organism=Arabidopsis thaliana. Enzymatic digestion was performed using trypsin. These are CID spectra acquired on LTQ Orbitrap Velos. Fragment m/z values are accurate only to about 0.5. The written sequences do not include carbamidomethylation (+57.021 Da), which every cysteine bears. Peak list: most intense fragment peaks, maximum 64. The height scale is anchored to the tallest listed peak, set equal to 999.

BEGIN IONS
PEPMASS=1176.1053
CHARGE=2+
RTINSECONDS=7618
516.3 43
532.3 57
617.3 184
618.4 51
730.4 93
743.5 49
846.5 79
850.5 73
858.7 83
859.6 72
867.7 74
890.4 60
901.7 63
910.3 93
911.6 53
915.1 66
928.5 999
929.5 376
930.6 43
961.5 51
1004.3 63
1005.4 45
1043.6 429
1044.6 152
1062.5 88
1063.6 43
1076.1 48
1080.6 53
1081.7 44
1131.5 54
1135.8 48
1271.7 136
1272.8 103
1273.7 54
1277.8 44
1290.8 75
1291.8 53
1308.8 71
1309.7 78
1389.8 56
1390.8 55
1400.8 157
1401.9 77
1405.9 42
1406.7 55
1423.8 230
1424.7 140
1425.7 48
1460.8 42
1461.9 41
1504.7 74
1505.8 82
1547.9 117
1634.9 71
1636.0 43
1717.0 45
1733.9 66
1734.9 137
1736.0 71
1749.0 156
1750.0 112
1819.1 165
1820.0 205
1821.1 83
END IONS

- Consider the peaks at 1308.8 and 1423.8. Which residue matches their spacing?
  gap=115.0; residue=aspartate (D); residue mass=115.0

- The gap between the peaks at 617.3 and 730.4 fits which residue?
  The difference is 113.1, which corresponds to leucine or isoleucine (L/I), residue mass 113.1.

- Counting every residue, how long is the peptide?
  Length: 21 residues.

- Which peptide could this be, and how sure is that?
  1. ATAVFINSFEDLDPTLTNNLR [very strong]

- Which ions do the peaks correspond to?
  516.3 y(4); 617.3 y(5); 730.4 y(6); 928.5 y(8); 1043.6 y(9); 1271.7 y(11); 1400.8 y(12); 1547.9 y(13); 1634.9 y(14); 1749.0 y(15); 1080.6 b(10); 1308.8 b(12); 1423.8 b(13); 1734.9 b(16); 911.6 y(8)-NH3; 1062.5 b(10)-H2O; 1290.8 b(12)-H2O; 1405.9 b(13)-H2O; 1406.7 b(13)-NH3; 1717.0 b(16)-H2O; 1819.1 b(17)-NH3; 618.4 y(5) 13C; 929.5 y(8) 13C; 1044.6 y(9) 13C; 1081.7 b(10) 13C; 1272.8 y(11) 13C; 1401.9 y(12) 13C; 1424.7 b(13) 13C; 1636.0 y(14) 13C; 1736.0 b(16) 13C; 1750.0 y(15) 13C; 1820.0 b(17)-NH3 13C

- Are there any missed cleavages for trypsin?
  No missed cleavages.

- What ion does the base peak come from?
  m/z 928.5 is y(8): the last 8 residues (PTLTNNLR), charge 1+.

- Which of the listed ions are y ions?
  y4, y5, y6, y8, y9, y11, y12, y13, y14 and y15.